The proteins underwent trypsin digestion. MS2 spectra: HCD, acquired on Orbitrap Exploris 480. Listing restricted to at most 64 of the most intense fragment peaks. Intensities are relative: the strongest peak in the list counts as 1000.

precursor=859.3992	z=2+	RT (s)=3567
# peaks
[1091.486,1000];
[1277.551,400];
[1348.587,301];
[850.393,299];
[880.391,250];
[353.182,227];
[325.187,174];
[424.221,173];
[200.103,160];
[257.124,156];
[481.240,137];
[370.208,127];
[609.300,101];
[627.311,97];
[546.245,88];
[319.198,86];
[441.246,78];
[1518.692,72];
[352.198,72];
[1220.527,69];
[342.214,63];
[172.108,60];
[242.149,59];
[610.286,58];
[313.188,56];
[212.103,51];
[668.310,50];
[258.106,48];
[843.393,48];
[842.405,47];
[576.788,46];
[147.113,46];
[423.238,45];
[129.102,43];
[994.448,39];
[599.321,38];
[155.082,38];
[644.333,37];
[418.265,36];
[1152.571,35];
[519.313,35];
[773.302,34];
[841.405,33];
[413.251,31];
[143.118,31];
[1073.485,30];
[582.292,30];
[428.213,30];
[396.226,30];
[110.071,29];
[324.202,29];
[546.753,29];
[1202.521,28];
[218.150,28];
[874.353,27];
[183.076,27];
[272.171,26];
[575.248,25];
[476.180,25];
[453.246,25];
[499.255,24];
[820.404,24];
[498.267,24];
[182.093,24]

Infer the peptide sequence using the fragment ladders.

Precursor m/z = 859.3992, charge = 2+, neutral mass = 1716.784 Da.

y series, read from the C-terminus, starting from water plus a proton (19.018):
y1 147.113: +128.095 = K
y2 218.150: +71.037 = A
y3 319.198: +101.048 = T
y4 418.265: +99.067 = V
y5 519.313: +101.048 = T
y6 668.310: +148.997 = C(+45.99)
y8 880.391: +212.081 = possibly D + P (order not shown)
y10 1091.486: +211.095 = possibly N + P (order not shown)
y11 1220.527: +129.041 = E
y12 1277.551: +57.024 = G
y13 1348.587: +71.036 = A
y15 1518.692: +170.105 = possibly A + V, or G + L/I (order not shown)
Interval from the last y ion to the full peptide (MH+): 199.10 = possibly A + Q (order not shown)

For the b series, read from the N-terminus and start from a proton (1.007):
b2 200.103: +199.096 = possibly A + Q (order not shown)
b3 257.124: +57.021 = G
b4 370.208: +113.084 = L/I
b5 441.246: +71.038 = A
b6 498.267: +57.021 = G
b7 627.311: +129.044 = E

Partial sequence: (199.096 Da)GLAGE(211.095 Da)(212.081 Da)C[Methylthio]TVTAK. L stands for leucine or isoleucine, which have the same mass.

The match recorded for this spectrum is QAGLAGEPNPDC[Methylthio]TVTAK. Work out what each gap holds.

199.096 Da is QA, whose residues add up to 199.096.
211.095 Da is PN, whose residues add up to 211.096.
212.081 Da is PD, whose residues add up to 212.080.
Calculated mass 1716.781 Da; observed 1716.784 Da.

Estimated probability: 0.99
Annotated peaks: {"y1-H2O": 129.102, "y1": 147.113, "a2": 172.108, "b2-H2O": 182.093, "b2-NH3": 183.076, "b2": 200.103, "int PN": 212.103, "y2": 218.150, "int AGL": 242.149, "b3": 257.124, "int AGLA": 313.188, "y3": 319.198, "a4": 342.214, "b4-H2O": 352.198, "b4-NH3": 353.182, "b4": 370.208, "a5": 413.251, "y4": 418.265, "b5-H2O": 423.238, "b5-NH3": 424.221, "b5": 441.246, "b6-NH3": 481.240, "b6": 498.267, "y5": 519.313, "y10^2": 546.245, "b7-H2O": 609.300, "b7-NH3": 610.286, "b7": 627.311, "y6": 668.310, "precursor-H2O^2": 850.393, "y8": 880.391, "y10-H2O": 1073.485, "y10": 1091.486, "y11-H2O": 1202.521, "y11": 1220.527, "y12": 1277.551, "y13": 1348.587, "y15": 1518.692}